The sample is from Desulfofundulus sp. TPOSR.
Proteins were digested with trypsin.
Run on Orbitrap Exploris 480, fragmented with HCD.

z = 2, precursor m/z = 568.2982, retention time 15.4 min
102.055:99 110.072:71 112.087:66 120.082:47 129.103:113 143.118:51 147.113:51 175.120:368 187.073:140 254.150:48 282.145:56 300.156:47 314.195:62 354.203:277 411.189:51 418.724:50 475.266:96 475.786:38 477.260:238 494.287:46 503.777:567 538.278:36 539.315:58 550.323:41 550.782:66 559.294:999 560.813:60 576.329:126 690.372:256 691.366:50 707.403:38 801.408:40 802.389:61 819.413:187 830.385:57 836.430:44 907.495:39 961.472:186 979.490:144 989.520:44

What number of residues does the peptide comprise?
Number of residues: 9.

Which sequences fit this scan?
* EGLENVYRR (confidence 99%)

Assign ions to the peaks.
[(102.055, "a1"), (112.087, "immonium R-NH3"), (175.120, "y1"), (187.073, "b2"), (282.145, "b3-H2O"), (300.156, "b3"), (314.195, "y2-NH3"), (354.203, "y5²⁺"), (411.189, "b4-H2O"), (418.724, "y6²⁺"), (475.266, "y7²⁺"), (477.260, "y3-NH3"), (494.287, "y3"), (503.777, "y8²⁺"), (559.294, "parent-H2O²⁺"), (576.329, "y4-NH3"), (690.372, "y5-NH3"), (707.403, "y5"), (819.413, "y6-NH3"), (961.472, "b8"), (989.520, "y8-NH3")]

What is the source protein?
Aspartate aminotransferase (SAMN02745219_03141, A0A1M6LFM0, Desulfofundulus thermosubterraneus), residues 258 to 266.